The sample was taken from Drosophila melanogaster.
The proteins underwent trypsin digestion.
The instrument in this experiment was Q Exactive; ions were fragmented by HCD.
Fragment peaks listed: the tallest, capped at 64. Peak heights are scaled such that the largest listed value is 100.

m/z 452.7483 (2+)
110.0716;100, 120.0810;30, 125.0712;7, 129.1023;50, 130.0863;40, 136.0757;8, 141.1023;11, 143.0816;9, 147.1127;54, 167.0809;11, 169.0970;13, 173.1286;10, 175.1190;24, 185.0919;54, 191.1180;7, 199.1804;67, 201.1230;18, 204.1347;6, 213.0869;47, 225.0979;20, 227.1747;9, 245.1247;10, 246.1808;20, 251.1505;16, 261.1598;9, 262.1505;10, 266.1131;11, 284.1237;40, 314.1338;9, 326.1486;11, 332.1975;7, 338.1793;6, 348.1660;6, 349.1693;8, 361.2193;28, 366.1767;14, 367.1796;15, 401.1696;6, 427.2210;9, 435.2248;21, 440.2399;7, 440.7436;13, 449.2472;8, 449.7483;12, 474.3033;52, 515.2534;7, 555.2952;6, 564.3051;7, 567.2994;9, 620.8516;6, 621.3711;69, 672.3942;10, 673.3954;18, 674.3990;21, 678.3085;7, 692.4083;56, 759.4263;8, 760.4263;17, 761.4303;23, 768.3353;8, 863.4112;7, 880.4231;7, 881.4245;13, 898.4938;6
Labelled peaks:
ion	m/z
y1 +R	175.12
y2 +S	262.15
y3 +V	361.22
y4 +L	474.30
y5 +F	621.37
y6 +A	692.41
b2 +DP	213.09
b3 +A	284.12
y2-NH3	245.12
y6-H2O	674.40
b3-H2O	266.11
a2	185.09
internal AFL	332.20
imm(F)	120.08
Peptide call: DPAFLVSR
Est. probability: 99%
PTMs: none | Error: +0.7 ppm | Matched intensity: 37% | Backbone bonds with an ion: 6 of 7 | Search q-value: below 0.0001